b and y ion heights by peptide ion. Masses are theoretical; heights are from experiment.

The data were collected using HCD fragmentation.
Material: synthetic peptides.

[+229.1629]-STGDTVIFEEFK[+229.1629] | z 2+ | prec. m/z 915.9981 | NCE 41
317.202 41 b1
376.276 63 y1
418.250 17 b2
475.271 8 b3
523.344 43 y2
590.298 100 b4
652.387 21 y3
691.346 58 b5
781.429 12 y4
790.414 48 b6
903.498 26 b7
928.498 18 y5
1041.582 9 y6
1050.567 7 b8
1140.650 2 y7
1179.609 5 b9
1241.698 3 y8
1308.652 2 b10

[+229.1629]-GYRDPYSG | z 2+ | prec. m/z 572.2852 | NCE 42
163.071 20 y2
287.192 9 b1
326.135 4 y3
361.195 100 b4^2
409.722 7 b5^2
423.187 13 y4
450.255 23 b2
491.253 7 b6^2
534.769 1 b7^2
606.356 4 b3
694.315 3 y6
721.383 6 b4
857.379 3 y7

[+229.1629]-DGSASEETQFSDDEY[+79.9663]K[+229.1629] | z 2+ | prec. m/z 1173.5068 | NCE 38
345.197 100 b1
376.276 60 y1
402.219 18 b2
489.251 31 b3
560.288 34 b4
619.305 34 y2
647.320 23 b5
748.348 40 y3
776.362 37 b6
863.375 38 y4
905.405 46 b7
1006.453 23 b8
1065.434 30 y6
1134.511 29 b9
1212.502 18 y7
1281.580 13 b10
1441.609 6 y9
1483.639 18 b12
1598.666 13 b13

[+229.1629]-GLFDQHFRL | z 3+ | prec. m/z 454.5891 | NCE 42
132.102 1 y1
286.669 15 y4^2
287.192 75 b1
288.203 24 y2
400.276 100 b2
435.271 57 y3
547.344 24 b3
572.330 19 y4
662.371 44 b4
700.389 4 y5
790.430 3 b5
815.416 2 y6

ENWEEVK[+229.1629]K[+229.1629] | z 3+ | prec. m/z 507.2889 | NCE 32
244.093 14 b2
367.270 52 y2^2
376.276 29 y1
416.805 52 y3^2
430.172 3 b3
481.326 100 y4^2
545.847 89 y5^2
638.887 51 y6^2

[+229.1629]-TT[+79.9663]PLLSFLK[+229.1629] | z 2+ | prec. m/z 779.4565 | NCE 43
331.218 44 b1
376.276 100 y1
489.360 48 y2
512.232 10 b2
636.428 31 y3
723.460 55 y4
836.544 27 y5
949.628 7 y6
1046.681 48 y7

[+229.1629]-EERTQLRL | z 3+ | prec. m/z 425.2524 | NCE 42
132.102 9 y1
288.203 52 y2
322.682 21 b3^2
359.213 100 b1
373.206 19 b4^2
393.751 7 y6^2
401.287 27 y3
437.235 42 b5^2
458.272 18 y7^2
488.255 41 b2
529.346 23 y4
630.393 21 y5
745.404 3 b4
873.463 1 b5
986.547 1 b6

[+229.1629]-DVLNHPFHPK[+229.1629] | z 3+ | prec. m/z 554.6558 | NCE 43
237.168 3 y2^2
305.697 6 y3^2
345.197 18 b1
376.276 21 y1
404.729 9 b5^2
427.758 1 y5^2
444.266 21 b2
453.256 2 b6^2
473.328 100 y2
557.350 22 b3
610.387 4 y3
671.393 50 b4
757.456 1 y4
808.451 8 b5
854.509 2 y5

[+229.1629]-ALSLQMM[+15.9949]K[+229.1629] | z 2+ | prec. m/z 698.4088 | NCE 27
301.207 100 b1
376.276 53 y1
414.291 86 b2
448.251 2 y5^2
501.323 44 b3
523.311 16 y2
548.309 2 y7^2
614.407 44 b4
654.352 27 y3
742.466 36 b5
782.410 19 y4
873.507 15 b6
895.494 8 y5
982.526 18 y6
1020.542 4 b7
1095.610 11 y7

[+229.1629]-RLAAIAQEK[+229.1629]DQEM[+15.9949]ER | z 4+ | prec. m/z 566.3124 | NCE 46
175.119 100 y1
193.639 37 b1^2
250.181 7 b2^2
285.700 27 b3^2
304.162 25 y2
321.218 51 b4^2
377.760 45 b5^2
386.271 22 b1
413.279 37 b6^2
451.197 2 y3
477.308 32 b7^2
480.641 7 b9^3
499.355 7 b2
518.984 61 b10^3
541.830 21 b8^2
561.670 9 b11^3
570.393 19 b3
604.684 3 b12^3
641.430 52 b4
754.514 28 b5
777.972 12 b10^2
825.551 21 b6
842.001 4 b11^2
953.609 8 b7
1082.652 9 b8

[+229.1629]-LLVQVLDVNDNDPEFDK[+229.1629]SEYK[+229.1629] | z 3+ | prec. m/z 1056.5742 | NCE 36
343.254 25 b1
376.276 20 y1
456.338 30 b2
539.339 9 y2
555.407 25 b3
556.839 33 y5^2
614.353 3 y6^2
668.382 4 y3
683.465 32 b4
687.887 9 y7^2
752.408 1 y8^2
755.414 7 y4
782.534 22 b5
800.935 100 y9^2
858.448 3 y10^2
895.618 11 b6
915.470 8 y11^2
972.983 2 y12^2
1010.645 27 b7
1030.005 3 y13^2
1079.539 5 y14^2
1109.713 8 b8
1112.672 7 y5
1137.052 3 y15^2
1193.594 5 y16^2
1223.756 2 b9
1227.698 3 y6
1243.129 2 y17^2
1307.158 2 y18^2
1338.783 4 b10
1374.767 3 y7
1567.853 10 b12
1600.862 8 y9

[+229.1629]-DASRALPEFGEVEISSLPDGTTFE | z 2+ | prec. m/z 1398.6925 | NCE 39
148.060 6 y1
295.129 23 y2
345.197 28 b1
396.177 4 y3
416.234 7 b2
503.266 4 b3
659.367 16 b4
730.405 12 b5
751.396 39 b12^2
766.325 18 y7
815.917 100 b13^2
843.489 19 b6
872.459 21 b14^2
915.975 14 b15^2
959.491 4 b16^2
1069.584 12 b8
1216.652 2 b9
1273.674 3 b10
1402.716 12 b11
1501.785 2 b12
1630.827 9 b13
1743.911 2 b14